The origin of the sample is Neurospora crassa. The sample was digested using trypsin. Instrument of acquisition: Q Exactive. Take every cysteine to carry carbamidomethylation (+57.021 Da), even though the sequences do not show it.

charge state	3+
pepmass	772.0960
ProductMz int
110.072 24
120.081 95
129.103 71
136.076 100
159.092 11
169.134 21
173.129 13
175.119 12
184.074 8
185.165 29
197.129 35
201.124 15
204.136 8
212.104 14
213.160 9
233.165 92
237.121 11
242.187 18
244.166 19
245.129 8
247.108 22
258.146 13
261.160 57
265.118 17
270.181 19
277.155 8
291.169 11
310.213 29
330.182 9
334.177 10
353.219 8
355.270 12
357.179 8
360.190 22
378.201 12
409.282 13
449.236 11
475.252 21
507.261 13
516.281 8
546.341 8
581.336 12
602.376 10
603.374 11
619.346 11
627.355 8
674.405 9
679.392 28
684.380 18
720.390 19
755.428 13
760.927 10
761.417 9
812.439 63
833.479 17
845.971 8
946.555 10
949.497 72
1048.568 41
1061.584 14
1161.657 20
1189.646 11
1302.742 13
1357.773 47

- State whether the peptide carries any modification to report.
  No, nothing to report.

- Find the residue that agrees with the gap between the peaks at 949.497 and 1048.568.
  Observed difference: 99.071. Matching residue: valine (V). Residue mass: 99.068.

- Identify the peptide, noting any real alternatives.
    FLYTVGLYPVIVHGAGPQLNR	near certain, 99%

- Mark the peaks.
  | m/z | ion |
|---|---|
| 136.08 | immonium Y |
| 120.08 | immonium F |
| 233.17 | a2 |
| 949.50 | y9 |
| 812.44 | y8 |
| 261.16 | b2 |
| 1357.77 | y13 |
| 1048.57 | y10 |
| 197.13 | int(PV) |
| 185.17 | int(VI-CO) |
| 310.21 | int(PVI) |
| 679.39 | y13^2 |
| 110.07 | immonium H |
| 360.19 | int(YPV) |
| 247.11 | int(YT-H2O) |
| 475.25 | y9^2 |
| 169.13 | int(PV-CO) |
| 1161.66 | y11 |
| 270.18 | int(VGL) |
| 684.38 | y6 |
| 265.12 | int(YT) |
| 201.12 | int(TV) |
| 1061.58 | b20-H2O^2 |
| 173.13 | int(TV-CO) |
| 409.28 | int(PVIV) |
| 258.15 | int(TVG) |
| 507.26 | b4-H2O |
| 175.12 | y1 |
| 581.34 | y11^2 |
| 378.20 | int(LYT) |
| 334.18 | y6-NH3^2 |
| 760.93 | y14^2 |
| 213.16 | int(VI) |
| 546.34 | int(PVIVH) |
| 277.16 | int(LY) |
| 845.97 | y16^2 |
| 627.36 | y5 |

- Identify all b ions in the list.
  b2.

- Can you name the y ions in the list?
  y1, y5, y6, y8, y9, y10, y11, y13, y14 and y16.

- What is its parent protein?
  Protein arg-6, mitochondrial (arg-6, P54898), residues 104 to 124.

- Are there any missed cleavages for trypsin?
  No site was missed.